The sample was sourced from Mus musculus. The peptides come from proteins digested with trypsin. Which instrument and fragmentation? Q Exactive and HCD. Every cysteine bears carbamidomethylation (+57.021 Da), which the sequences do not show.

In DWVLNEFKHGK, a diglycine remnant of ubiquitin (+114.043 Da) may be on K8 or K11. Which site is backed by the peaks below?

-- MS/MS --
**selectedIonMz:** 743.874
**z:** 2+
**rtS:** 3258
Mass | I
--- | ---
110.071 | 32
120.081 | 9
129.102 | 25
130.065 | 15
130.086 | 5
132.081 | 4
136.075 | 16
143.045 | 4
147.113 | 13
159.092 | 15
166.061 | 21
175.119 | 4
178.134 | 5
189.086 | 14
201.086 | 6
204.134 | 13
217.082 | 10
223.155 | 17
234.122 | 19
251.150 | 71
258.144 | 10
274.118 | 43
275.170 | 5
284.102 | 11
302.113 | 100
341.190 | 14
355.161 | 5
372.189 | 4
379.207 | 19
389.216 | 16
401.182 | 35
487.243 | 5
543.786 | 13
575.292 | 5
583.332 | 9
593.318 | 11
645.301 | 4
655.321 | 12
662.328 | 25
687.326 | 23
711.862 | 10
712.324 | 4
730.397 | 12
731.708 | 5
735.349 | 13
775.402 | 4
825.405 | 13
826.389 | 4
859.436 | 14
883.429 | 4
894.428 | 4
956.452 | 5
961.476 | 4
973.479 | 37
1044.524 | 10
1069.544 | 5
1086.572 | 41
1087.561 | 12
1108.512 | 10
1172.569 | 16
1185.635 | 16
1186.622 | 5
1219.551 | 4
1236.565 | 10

K8 accounts for y1 at 147.113, y2 at 204.134 and y3 at 341.190, which K11 cannot do. K8 is the site: DWVLNEFK(+114.04)HGK.

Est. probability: 99%
Interpreted peaks:
m/z 302.113: b2
m/z 274.118: a2
m/z 1086.572: y8
m/z 973.479: y7
m/z 401.182: b3
m/z 110.071: imm. H
m/z 129.102: y1-18
m/z 1185.635: y9
m/z 159.092: imm. W
m/z 341.190: y3
m/z 859.436: y6
m/z 204.134: y2
m/z 543.786: y8^2
m/z 735.349: prec-17^2
m/z 147.113: y1
m/z 730.397: y5
m/z 593.318: y9^2
m/z 284.102: b2-18
m/z 120.081: imm. F
m/z 583.332: y4
m/z 487.243: y7^2
m/z 1069.544: y8-17
m/z 956.452: y7-17
m/z 130.086: y1-17